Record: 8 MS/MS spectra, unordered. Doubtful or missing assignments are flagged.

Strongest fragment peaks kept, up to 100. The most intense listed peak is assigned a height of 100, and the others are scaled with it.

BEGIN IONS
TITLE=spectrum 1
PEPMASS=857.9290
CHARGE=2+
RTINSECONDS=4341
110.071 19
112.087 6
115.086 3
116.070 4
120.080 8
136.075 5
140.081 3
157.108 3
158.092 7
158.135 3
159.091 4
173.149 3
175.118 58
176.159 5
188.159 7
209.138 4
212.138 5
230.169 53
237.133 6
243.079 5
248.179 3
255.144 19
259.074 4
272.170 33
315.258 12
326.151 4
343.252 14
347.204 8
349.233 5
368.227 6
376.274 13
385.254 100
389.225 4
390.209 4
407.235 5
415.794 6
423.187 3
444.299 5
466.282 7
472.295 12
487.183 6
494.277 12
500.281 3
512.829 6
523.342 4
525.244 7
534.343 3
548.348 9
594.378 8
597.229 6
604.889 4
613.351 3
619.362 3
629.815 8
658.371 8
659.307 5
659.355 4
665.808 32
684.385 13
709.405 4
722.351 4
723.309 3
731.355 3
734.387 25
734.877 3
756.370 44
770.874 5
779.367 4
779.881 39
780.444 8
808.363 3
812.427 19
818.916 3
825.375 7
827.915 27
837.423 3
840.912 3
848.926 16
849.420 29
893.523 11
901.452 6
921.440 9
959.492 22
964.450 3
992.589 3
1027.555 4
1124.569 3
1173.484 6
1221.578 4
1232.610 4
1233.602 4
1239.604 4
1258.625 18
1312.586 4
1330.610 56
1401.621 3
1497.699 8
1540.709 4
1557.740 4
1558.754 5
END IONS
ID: (+229.16)-LEFDISVC(+57.02)DLPR plus a sodium ion in place of a proton (+21.982 Da), site not determined
P(correct): 90%
Peak labels: 112.087 immonium R-NH3, 120.080 immonium F, 157.108 y1-H2O, 158.092 y1-NH3, 175.118 y1, 230.169 tag ion, 255.144 y2-NH3, 272.170 y2, 315.258 a1, 343.252 b1, 368.227 y3-NH3, 385.254 y3, 466.282 a2, 494.277 b2, 500.281 y4, 613.351 a3, 756.370 b4, 848.926 precursor-H2O²⁺, 849.420 precursor-NH3²⁺, 959.492 y8, 1221.578 y10, 1330.610 b9

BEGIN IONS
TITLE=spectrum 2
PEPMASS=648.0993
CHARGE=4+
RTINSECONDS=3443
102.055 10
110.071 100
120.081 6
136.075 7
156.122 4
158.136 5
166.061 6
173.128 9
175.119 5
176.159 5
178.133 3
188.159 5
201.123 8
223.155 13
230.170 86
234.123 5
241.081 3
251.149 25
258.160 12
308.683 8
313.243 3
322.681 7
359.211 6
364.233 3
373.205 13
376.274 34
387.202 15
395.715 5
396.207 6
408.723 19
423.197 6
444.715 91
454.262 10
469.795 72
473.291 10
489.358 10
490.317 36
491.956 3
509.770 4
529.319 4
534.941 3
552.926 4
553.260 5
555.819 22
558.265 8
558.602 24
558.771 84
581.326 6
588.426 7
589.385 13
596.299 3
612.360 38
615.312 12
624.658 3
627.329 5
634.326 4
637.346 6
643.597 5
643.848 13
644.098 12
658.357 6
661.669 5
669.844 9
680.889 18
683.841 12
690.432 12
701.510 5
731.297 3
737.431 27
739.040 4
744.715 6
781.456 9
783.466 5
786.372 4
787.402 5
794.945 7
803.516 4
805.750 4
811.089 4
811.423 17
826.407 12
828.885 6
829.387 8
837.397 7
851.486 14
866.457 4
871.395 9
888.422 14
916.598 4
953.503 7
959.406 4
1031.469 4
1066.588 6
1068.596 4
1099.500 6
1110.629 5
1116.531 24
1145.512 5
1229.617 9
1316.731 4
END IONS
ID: (+229.16)-EREEDIDLHLGDILTVNK(+229.16), carrying a sodium ion in place of a proton (+21.982 Da) at an undetermined site
P(correct): 90%
Protein: Phosphatidylinositol 3-kinase regulatory subunit alpha (Pik3r1, P26450)
Peak labels: 102.055 immonium E, 110.071 immonium H, 173.128 TV-CO internal, 201.123 TV internal, 223.155 LH-CO internal, 230.170 tag ion, 251.149 LH internal, 258.160 b2²⁺, 322.681 b3²⁺, 359.211 b1, 364.233 LHL internal, 376.274 y1, 387.202 b4²⁺, 444.715 b5²⁺, 454.262 y10³⁺, 473.291 y2-NH3, 490.317 y2, 491.956 y11³⁺, 555.819 y8²⁺, 558.602 b12³⁺, 558.771 b7²⁺, 589.385 y3, 596.299 b13³⁺, 612.360 y9²⁺, 615.312 b8²⁺, 627.329 b3-NH3, 643.597 precursor-H2O⁴⁺, 643.848 precursor-NH3⁴⁺, 644.098 precursor-NH3⁴⁺ isotope, 680.889 y10²⁺, 683.841 b9²⁺, 690.432 y4, 737.431 y11²⁺, 794.945 y12²⁺, 803.516 y5, 828.885 b12-NH3²⁺, 829.387 b12-NH3²⁺ isotope, 837.397 b12²⁺, 851.486 y13²⁺, 871.395 b5-NH3, 888.422 b5, 916.598 y6, 1099.500 b7-NH3, 1110.629 y8, 1116.531 b7, 1229.617 b8

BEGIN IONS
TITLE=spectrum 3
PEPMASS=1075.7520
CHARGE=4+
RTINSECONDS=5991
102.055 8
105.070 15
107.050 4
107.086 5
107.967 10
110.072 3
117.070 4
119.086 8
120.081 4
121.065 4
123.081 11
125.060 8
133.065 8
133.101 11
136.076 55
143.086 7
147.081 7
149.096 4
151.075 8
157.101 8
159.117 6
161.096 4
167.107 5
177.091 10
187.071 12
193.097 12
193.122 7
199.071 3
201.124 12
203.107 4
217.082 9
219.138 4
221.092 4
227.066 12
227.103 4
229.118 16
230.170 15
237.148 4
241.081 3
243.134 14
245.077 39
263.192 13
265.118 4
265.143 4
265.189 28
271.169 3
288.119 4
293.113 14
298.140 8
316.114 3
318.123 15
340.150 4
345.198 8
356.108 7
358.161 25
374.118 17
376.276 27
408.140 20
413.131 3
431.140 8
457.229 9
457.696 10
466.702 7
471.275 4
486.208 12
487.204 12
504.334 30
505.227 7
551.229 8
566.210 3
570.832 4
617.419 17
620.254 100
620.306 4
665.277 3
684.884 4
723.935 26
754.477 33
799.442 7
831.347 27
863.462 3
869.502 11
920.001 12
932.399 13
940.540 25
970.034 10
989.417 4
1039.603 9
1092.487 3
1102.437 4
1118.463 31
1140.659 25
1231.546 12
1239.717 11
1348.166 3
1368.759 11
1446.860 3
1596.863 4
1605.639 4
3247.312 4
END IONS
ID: (+229.16)-DC(+57.02)DPNTGEIDEEGYEDEYVLEDLEVTVADHIQK(+229.16) isolated at M+2
P(correct): 99%
PTMs: a TMT 6/10/11-plex tag on the N-terminus, carbamidomethylation on C2 and a TMT 6/10/11-plex tag on K33; Calculated monoisotopic mass: 4296.9786 Da; Protein: Coatomer subunit gamma-1 (Copg1, Q9QZE5)
Peak labels: 102.055 immonium E, 110.072 immonium H, 136.076 immonium Y, 187.071 GE internal, 193.097 GY-CO internal, 201.124 VT internal, 217.082 DE-CO internal, 221.092 GY internal, 227.066 DE-H2O internal, 229.118 ID internal, 230.170 tag ion, 243.134 EI internal, 245.077 DE internal, 265.118 YE-CO internal, 288.119 TGE internal, 293.113 YE internal, 316.114 EEG internal, 340.150 EID-H2O internal, 345.198 b1, 356.108 DEE-H2O internal, 358.161 EID internal, 374.118 DEE internal, 376.276 y1, 408.140 YED internal, 431.140 DEEG internal, 457.229 VLED internal, 487.204 EIDE internal, 504.334 y2, 505.227 b2, 570.832 y8²⁺, 617.419 y3, 620.254 b3, 684.884 y10²⁺, 754.477 y4, 831.347 b5, 863.462 y13²⁺, 869.502 y5, 920.001 y14²⁺, 932.399 b6, 940.540 y6, 989.417 b7, 1039.603 y7, 1118.463 b8, 1140.659 y8, 1231.546 b9, 1239.717 y9, 1368.759 y10, 1596.863 y12

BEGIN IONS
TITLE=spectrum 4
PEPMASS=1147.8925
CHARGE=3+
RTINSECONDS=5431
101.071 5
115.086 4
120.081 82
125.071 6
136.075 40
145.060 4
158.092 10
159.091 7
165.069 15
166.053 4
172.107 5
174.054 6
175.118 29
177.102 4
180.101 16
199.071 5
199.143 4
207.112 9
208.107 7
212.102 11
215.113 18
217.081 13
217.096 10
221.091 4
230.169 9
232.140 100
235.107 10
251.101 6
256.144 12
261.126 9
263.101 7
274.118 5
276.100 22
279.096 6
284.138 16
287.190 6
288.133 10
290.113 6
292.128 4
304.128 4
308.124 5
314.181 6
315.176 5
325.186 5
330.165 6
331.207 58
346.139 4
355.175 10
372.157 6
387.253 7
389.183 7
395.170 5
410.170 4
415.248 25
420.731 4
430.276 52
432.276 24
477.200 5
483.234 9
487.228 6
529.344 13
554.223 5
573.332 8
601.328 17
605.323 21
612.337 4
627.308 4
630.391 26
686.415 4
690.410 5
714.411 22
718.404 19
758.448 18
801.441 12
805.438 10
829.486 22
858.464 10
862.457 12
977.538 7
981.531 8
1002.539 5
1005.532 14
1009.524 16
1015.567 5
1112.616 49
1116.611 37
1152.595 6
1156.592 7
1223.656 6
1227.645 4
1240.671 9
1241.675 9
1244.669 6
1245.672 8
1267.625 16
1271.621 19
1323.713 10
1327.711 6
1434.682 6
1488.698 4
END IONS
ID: (+229.16)-GQW(+3.99)LSGFFDYGSFSEIM(+15.99)QPWAQTVVVGR
P(correct): 75%
Peak labels: 101.071 immonium Q, 120.081 immonium F, 136.075 immonium Y, 145.060 SG internal, 158.092 y1-NH3, 159.091 immonium W, 175.118 y1, 199.071 SE-H2O internal, 199.143 VV internal, 207.112 SF-CO internal, 215.113 y2-NH3, 217.081 SE internal, 217.096 SF-H2O internal, 221.091 YG internal, 230.169 tag ion, 232.140 y2, 235.107 SF internal, 251.101 DY-CO internal, 256.144 PW-CO internal, 261.126 IM(+15.99) internal, 263.101 FD internal, 274.118 SGF-H2O internal, 276.100 M(+15.99)Q internal, 279.096 DY internal, 284.138 PW internal, 287.190 b1, 290.113 YGS-H2O internal, 292.128 SGF internal, 308.124 YGS internal, 314.181 y3-NH3, 330.165 SEI internal, 331.207 y3, 355.175 PWA internal, 387.253 a2, 389.183 IM(+15.99)Q internal, 410.170 FFD internal, 415.248 b2, 430.276 y4, 477.200 SEIM(+15.99) internal, 483.234 QPWA internal, 487.228 WAQT internal, 529.344 y5, 605.323 b3, 630.391 y6, 690.410 a4, 718.404 b4, 758.448 y7, 805.438 b5, 829.486 y8, 862.457 b6, 981.531 a7, 1009.524 b7, 1015.567 y9, 1112.616 y10, 1156.592 b8, 1223.656 y11-NH3, 1240.671 y11, 1241.675 y11 isotope, 1271.621 b9, 1323.713 y12-CH4SO, 1434.682 b10

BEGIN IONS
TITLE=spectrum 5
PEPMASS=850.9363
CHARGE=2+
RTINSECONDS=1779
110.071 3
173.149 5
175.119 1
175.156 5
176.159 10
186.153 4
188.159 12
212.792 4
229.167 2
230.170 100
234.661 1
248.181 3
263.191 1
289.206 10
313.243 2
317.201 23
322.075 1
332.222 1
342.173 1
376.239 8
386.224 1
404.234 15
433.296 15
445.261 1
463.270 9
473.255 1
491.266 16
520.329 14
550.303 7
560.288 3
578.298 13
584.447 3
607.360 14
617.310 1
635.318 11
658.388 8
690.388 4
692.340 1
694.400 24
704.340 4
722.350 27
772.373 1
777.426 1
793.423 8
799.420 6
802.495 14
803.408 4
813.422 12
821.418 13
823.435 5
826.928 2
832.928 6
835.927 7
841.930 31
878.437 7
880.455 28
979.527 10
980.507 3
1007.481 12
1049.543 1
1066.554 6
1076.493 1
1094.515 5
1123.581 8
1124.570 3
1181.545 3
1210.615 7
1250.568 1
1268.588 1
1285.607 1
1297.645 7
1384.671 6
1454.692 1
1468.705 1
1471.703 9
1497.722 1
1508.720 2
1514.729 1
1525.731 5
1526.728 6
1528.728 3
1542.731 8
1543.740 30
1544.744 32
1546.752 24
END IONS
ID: unassigned

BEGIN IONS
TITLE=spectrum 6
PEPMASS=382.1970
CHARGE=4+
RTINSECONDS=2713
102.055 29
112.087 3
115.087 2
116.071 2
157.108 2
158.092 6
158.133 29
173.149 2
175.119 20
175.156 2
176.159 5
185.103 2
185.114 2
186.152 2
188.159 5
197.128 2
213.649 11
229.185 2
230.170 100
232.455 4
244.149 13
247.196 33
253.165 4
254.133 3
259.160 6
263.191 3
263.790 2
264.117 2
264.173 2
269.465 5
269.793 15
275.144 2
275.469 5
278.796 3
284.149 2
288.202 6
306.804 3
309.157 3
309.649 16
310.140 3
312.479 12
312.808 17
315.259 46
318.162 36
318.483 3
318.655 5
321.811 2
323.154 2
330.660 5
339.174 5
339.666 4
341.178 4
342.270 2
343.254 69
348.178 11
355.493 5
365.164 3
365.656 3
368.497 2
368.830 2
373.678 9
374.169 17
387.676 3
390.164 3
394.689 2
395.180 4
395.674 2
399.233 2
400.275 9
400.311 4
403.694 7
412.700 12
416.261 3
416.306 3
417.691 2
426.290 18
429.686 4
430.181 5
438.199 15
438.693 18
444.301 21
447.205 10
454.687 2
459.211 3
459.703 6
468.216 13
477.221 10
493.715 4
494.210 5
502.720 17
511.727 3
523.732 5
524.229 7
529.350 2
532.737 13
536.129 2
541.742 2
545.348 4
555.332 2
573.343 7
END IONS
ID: (+229.16)-ITEEEQLQLR plus a calcium ion in place of two protons (+37.947 Da), site not determined
P(correct): 90%
Protein: Phosphatidylinositol 4,5-bisphosphate 3-kinase catalytic subunit delta isoform (Pik3cd, Q3T9Y0)
Peak labels: 102.055 immonium E, 112.087 immonium R-NH3, 157.108 y1-H2O, 158.092 y1-NH3, 175.119 y1, 230.170 tag ion, 288.202 y2, 315.259 a1, 343.254 b1, 399.233 y3-NH3, 403.694 y6-H2O²⁺, 412.700 y6²⁺, 416.261 y3, 416.306 a2, 426.290 b2-H2O, 444.301 b2, 468.216 y7-H2O²⁺, 477.221 y7²⁺, 529.350 y4, 532.737 y8-H2O²⁺, 541.742 y8²⁺, 545.348 a3, 555.332 b3-H2O, 573.343 b3

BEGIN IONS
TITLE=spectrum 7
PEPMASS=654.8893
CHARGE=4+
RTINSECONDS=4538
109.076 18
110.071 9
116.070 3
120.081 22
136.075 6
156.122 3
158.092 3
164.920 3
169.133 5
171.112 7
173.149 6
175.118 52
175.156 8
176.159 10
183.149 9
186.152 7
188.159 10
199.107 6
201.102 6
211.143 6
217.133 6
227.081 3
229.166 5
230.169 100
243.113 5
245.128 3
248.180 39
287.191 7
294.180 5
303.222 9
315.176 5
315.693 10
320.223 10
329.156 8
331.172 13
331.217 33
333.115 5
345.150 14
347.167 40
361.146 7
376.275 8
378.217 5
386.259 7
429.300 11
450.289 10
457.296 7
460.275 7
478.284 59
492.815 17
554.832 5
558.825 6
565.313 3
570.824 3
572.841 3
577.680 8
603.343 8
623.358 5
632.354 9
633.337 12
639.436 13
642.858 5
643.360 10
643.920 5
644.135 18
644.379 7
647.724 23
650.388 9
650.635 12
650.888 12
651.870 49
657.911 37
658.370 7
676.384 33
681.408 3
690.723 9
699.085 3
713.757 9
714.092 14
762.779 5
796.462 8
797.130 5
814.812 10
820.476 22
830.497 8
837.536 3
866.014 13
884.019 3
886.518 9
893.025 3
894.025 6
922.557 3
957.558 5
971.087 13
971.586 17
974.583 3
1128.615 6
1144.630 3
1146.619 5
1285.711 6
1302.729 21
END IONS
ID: (+229.16)-TFPTPIAK(+229.16)PPVFTGK(+229.16)D(+57.02)R
P(correct): 85%
PTMs: a TMT 6/10/11-plex tag on the N-terminus, a TMT 6/10/11-plex tag on K8, a TMT 6/10/11-plex tag on K15 and carbamidomethylation on D16; Calculated monoisotopic mass: 2615.5408 Da; Protein: Lipoamide acyltransferase component of branched-chain alpha-keto acid dehydrogenase complex, mitochondrial (Dbt, P53395)
Peak labels: 120.081 immonium F, 158.092 y1-NH3, 171.112 PT-CO internal, 175.118 y1, 183.149 PI-CO internal, 199.107 PT internal, 211.143 PI internal, 217.133 FP-CO internal, 230.169 tag ion, 245.128 FP internal, 294.180 PPV internal, 303.222 a1, 329.156 y2-H2O, 331.217 b1, 347.167 y2, 429.300 AK(+229.16) internal, 450.289 a2, 460.275 b2-H2O, 478.284 b2, 577.680 y11³⁺, 603.343 y8²⁺, 639.436 PIAK(+229.16) internal, 642.858 y9-H2O²⁺, 643.360 y9-NH3²⁺, 647.724 y13³⁺, 650.388 precursor-H2O⁴⁺, 650.635 precursor-NH3⁴⁺, 650.888 precursor-NH3⁴⁺ isotope, 651.870 y9²⁺, 657.911 b8²⁺, 658.370 b4-H2O, 676.384 b4, 681.408 y14³⁺, 713.757 y15³⁺, 714.092 y15³⁺ isotope, 762.779 y16³⁺, 814.812 b16³⁺, 830.497 y10²⁺, 837.536 PTPIAK(+229.16) internal, 866.014 y11²⁺, 886.518 b6, 922.557 y12²⁺, 957.558 b7, 971.087 y13²⁺, 971.586 y13²⁺ isotope, 1285.711 y9-NH3, 1302.729 y9

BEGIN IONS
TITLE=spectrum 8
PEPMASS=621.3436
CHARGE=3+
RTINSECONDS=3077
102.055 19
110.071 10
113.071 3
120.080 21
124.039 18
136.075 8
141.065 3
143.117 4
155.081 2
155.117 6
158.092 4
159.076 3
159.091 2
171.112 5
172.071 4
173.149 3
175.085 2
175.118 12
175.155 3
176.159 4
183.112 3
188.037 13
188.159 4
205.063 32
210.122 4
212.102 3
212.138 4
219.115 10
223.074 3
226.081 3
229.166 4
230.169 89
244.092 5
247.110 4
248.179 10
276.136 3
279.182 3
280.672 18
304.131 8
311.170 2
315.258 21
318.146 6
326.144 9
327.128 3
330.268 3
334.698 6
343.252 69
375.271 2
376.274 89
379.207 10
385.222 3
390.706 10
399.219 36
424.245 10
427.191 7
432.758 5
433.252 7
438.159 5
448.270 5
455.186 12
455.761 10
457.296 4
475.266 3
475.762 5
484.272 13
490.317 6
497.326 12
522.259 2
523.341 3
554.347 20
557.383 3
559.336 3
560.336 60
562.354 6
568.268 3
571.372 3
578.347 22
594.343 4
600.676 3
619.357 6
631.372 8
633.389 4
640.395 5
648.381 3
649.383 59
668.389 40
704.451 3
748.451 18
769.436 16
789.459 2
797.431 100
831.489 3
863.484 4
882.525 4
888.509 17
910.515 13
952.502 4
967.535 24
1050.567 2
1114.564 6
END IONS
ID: (+229.16)-LPGGNEIGM(+15.99)VAW(+15.99)K(+229.16)
P(correct): 75%
Peak labels: 102.055 immonium E, 143.117 IG-CO internal, 155.081 PG internal, 159.091 immonium W, 171.112 IG internal, 172.071 GN internal, 205.063 GM(+15.99) internal, 212.102 PGG internal, 219.115 M(+15.99)V-CO internal, 226.081 NE-H2O internal, 230.169 tag ion, 244.092 NE internal, 247.110 M(+15.99)V internal, 304.131 GM(+15.99)V internal, 315.258 a1, 318.146 IGM(+15.99) internal, 326.144 PGGN internal, 343.252 b1, 376.274 y1, 455.186 PGGNE internal, 497.326 b3, 554.347 b4, 560.336 y2-H2O, 568.268 PGGNEI internal, 578.347 y2, 631.372 y3-H2O, 640.395 a5, 649.383 y3, 668.389 b5, 748.451 y4, 769.436 a6, 797.431 b6, 831.489 y5-CH4SO, 882.525 a7, 888.509 y6-CH4SO, 910.515 b7, 952.502 y6, 967.535 b8, 1050.567 b9-CH4SO, 1114.564 b9

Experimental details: The sample originates from Mus musculus. Enzymatic digestion was performed using trypsin. Instrument: Q Exactive Plus, HCD.